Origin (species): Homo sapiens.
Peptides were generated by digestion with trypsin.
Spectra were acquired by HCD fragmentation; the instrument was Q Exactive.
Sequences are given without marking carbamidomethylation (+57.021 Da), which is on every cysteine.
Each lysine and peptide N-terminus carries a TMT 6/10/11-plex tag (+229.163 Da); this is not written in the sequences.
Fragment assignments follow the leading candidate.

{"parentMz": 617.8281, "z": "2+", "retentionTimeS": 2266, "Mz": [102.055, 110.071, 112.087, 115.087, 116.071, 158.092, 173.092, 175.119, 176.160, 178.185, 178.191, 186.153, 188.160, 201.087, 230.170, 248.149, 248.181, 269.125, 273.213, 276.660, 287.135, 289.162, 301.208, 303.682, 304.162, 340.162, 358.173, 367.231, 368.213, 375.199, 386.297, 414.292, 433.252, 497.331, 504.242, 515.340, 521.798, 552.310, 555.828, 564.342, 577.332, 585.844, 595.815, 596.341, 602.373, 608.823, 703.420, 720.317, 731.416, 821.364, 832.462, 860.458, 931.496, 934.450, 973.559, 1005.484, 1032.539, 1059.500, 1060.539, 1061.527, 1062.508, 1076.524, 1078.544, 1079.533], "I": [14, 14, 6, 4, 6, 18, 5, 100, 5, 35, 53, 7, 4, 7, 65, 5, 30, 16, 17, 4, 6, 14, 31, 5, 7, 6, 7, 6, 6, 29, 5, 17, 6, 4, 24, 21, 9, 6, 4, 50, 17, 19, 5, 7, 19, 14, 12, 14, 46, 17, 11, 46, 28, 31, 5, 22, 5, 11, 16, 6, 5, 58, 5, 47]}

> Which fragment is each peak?
175.12 -> y1 +R | 304.16 -> y2 +E | 375.20 -> y3 +A | 504.24 -> y4 +E | 720.32 -> y6 +SE | 821.36 -> y7 +T | 934.45 -> y8 +L | 301.21 -> b1 +A | 414.29 -> b2 +L | 515.34 -> b3 +T | 602.37 -> b4 +S | 731.42 -> b5 +E | 860.46 -> b6 +E | 931.50 -> b7 +A | 1060.54 -> b8 +E | 158.09 -> y1-NH3 | 287.14 -> y2-NH3 | 358.17 -> y3-NH3 | 497.33 -> b3-H2O | 273.21 -> a1 | 386.30 -> a2 | 703.42 -> a5 | 832.46 -> a6 | 1032.54 -> a8 | 608.82 -> parent-H2O 2+ | 173.09 -> internal EA-CO | 201.09 -> internal EA | 102.06 -> imm E | 112.09 -> imm R-NH3 | 230.17 -> tag ion

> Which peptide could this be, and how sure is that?
ALTSEEAER, probability 0.99